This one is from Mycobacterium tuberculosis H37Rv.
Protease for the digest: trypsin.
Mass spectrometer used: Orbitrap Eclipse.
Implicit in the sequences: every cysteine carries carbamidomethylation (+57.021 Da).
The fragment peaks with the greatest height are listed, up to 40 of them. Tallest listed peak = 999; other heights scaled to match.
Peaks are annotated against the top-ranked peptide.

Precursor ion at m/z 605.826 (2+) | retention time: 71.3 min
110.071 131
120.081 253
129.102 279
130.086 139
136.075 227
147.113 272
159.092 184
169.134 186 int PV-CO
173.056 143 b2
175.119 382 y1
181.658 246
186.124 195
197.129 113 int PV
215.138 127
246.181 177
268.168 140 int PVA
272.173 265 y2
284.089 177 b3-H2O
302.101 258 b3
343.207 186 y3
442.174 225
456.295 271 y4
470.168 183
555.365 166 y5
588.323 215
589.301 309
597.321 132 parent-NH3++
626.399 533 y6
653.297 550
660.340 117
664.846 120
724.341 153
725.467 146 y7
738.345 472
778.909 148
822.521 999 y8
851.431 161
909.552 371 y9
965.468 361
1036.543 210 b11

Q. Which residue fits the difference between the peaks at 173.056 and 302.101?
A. The gap is 129.045, which matches glutamate (E), residue mass 129.043.

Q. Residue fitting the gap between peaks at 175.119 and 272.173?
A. Delta = 97.054; match: proline (P) (residue mass 97.053).

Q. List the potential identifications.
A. N(deam)GESPVAVLAPR (confidence 98%)